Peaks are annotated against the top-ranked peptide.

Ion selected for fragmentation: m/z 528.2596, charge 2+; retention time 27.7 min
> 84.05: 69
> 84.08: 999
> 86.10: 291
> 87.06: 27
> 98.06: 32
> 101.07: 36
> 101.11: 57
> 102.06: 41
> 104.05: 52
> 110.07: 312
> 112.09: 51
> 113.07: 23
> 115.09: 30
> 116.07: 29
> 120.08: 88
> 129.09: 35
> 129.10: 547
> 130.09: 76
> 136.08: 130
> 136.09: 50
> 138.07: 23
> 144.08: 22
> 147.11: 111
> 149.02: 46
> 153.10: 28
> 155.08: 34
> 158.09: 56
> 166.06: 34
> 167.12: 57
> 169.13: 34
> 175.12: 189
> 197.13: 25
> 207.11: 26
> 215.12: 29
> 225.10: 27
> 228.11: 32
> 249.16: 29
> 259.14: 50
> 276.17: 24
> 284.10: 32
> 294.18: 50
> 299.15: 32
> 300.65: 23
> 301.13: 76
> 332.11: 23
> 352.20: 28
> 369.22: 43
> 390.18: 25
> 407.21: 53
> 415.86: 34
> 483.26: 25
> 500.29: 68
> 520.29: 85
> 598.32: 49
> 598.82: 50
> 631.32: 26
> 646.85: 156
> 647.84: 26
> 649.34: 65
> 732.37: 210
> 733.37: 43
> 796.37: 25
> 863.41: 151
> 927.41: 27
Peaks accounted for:
m/z 84.05: imm. E-H2O
m/z 84.08: imm. K-NH3
m/z 86.10: imm. L/I
m/z 101.11: a1
m/z 102.06: imm. E
m/z 104.05: imm. M
m/z 112.09: imm. R-NH3
m/z 158.09: y1-NH3
m/z 175.12: y1
m/z 259.14: y2-NH3
m/z 276.17: y2
m/z 390.18: y3-NH3
m/z 407.21: y3
m/z 520.29: y4
m/z 631.32: y5-H2O
m/z 649.34: y5
m/z 732.37: y6-CH4SO
m/z 796.37: y6
m/z 863.41: y7-CH4SO
m/z 927.41: y7
First choice: KMM[+15.9949]EIMTR
Probability: 98%
Other possibilities: -
Precursor error: +6.9 ppm
Explained intensity: 48%
Bonds covered: 7 of 7
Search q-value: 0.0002
Source protein: Small ribosomal subunit protein eS1 (RPS3A, P61247)
Order not shown by the fragments: none

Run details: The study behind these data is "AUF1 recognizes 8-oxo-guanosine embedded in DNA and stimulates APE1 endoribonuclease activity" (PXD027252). Sample origin: Homo sapiens. The sample: treatment: bait: dsDNA with 8-oxo-riboG. The proteins were cleaved with trypsin. The instrument in this experiment was Q Exactive; ions were fragmented by HCD.